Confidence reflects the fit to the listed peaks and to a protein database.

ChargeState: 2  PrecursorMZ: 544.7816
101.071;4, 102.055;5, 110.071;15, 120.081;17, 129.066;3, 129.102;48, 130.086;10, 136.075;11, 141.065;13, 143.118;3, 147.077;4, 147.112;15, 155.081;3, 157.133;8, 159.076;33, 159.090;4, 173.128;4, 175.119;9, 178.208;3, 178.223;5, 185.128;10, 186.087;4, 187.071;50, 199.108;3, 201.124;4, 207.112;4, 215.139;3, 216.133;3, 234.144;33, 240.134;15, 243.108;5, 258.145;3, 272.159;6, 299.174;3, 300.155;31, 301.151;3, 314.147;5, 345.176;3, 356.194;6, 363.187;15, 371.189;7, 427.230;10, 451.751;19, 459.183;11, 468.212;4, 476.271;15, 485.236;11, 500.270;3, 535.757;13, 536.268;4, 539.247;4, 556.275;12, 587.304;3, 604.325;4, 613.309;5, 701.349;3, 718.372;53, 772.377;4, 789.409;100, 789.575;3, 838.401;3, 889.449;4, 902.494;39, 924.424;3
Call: GEIANQLEKS
How sure: 0.99
Other candidates: none found
Monoisotopic mass: 1087.5510 Da; Observed mass: 1087.549 Da; Peptide ends: one end was not made by the enzyme; Residues the ladder does not order: G1-E2, K9-S10
Labelled peaks: y2+ 234.144, y3+ 363.187, y4+ 476.271, y5+ 604.325, y6+ 718.372, y7+ 789.409, y8+ 902.494, y8++ 451.751, b2+ 187.071, b3+ 300.155, b4+ 371.189, b5+ 485.236, y2-H2O+ 216.133, y3-H2O+ 345.176, y5-NH3+ 587.304, y6-NH3+ 701.349, y7-NH3+ 772.377, b5-NH3+ 468.212, b8-NH3+ 838.401, a2+ 159.076, a3+ 272.159, p-NH3++ 536.268, int(IA-CO) 157.133, int(IA) 185.128, int(AN) 186.087, int(EK-H2O) 240.134, int(NQ) 243.108, int(EK) 258.145, int(IAN) 299.174, int(ANQ) 314.147, int(NQL) 356.194, int(IANQ) 427.230, Q immonium 101.071, E immonium 102.055

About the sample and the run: Sample details: run type: standard; material: synthetic tryptic peptide pool. Tandem mass spectra were obtained on Orbitrap Fusion ETD by means of HCD fragmentation. Material: synthetic peptides.